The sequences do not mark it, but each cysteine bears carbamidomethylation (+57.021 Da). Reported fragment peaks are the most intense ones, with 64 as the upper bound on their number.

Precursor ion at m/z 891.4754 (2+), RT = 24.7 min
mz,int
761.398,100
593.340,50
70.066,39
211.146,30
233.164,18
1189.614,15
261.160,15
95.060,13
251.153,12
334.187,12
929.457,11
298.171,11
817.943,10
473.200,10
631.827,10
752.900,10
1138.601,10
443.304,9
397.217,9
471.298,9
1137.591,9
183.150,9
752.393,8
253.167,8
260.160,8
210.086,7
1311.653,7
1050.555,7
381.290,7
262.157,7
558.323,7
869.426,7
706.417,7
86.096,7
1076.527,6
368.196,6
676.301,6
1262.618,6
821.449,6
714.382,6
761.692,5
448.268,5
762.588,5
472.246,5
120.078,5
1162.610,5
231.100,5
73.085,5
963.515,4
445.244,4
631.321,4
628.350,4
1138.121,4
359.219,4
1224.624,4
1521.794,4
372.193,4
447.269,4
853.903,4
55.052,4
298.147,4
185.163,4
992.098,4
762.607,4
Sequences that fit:
1. FLPISSSSAADIPVHIQ: 99%
Molecular formula: C81H128N20O25
Theoretical neutral mass: 1780.9359 Da
Precursor error: +0.2 ppm
Explained intensity: 64%
Termini: one end was not made by the enzyme
Order taken from the database: P3-I4, P13-V14, I16-Q17
Annotated peaks:
260.16	y2
397.22	y3
593.34	y5
706.42	y6
821.45	y7
963.52	y9
1050.56	y10
1137.59	y11
1224.62	y12
1311.65	y13
1521.79	y15
761.40	y15(2+)
817.94	y16(2+)
261.16	b2
471.30	b4
558.32	b5
1076.53	b11
1189.61	b12
752.39	y15-H2O(2+)
714.38	b7-H2O
752.90	b15-H2O(2+)
233.16	a2
443.30	a4
251.15	internal HI
334.19	internal PVH
447.27	internal IPVH
70.07	Imm-P
86.10	Imm-L/I
120.08	Imm-F
1138.60	y11+i

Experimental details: Proteolysis was carried out with trypsin. Fragmentation | CID.